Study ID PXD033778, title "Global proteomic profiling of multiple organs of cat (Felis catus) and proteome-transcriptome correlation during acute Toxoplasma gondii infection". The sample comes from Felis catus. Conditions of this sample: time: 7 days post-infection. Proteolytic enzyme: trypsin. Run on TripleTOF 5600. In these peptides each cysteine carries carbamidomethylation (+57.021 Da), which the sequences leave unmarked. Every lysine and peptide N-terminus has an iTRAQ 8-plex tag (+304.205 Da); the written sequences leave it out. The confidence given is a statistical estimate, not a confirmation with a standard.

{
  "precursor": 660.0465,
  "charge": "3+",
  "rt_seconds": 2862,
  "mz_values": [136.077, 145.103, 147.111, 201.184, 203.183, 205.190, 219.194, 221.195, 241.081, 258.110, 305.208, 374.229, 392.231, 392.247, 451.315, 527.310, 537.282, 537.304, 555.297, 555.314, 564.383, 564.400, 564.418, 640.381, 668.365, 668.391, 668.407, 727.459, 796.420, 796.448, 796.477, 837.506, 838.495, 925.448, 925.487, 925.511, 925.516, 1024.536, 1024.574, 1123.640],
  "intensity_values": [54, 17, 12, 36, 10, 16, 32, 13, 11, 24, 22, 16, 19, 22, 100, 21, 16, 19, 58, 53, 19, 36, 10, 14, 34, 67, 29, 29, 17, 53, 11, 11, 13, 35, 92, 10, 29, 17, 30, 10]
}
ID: SYIQEVVQYIK (90%)
PTMs: only the fixed ones | Molecular formula: C78[13C]14H148N20[15N]2O25 | Calculated monoisotopic mass: 1977.1396 Da | Matched intensity: 54% | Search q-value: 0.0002 | Protein match: 1-phosphatidylinositol 4,5-bisphosphate phosphodiesterase (PLCB1, A0ABI7X739) | Residues: 1101-1111 | Taxon: Felis catus | Precursor neutral mass: 1977.118 Da | Order not fixed by the main ion series: none
Annotation: {"y1": 451.315, "y2": 564.400, "y3": 727.459, "b1": 392.247, "b2": 555.314, "b3": 668.391, "b4": 796.448, "b5": 925.487, "b6": 1024.574, "b7": 1123.640, "y4-H2O": 837.506, "y4-NH3": 838.495, "b2-H2O": 537.304, "a2": 527.310, "immonium Y": 136.077}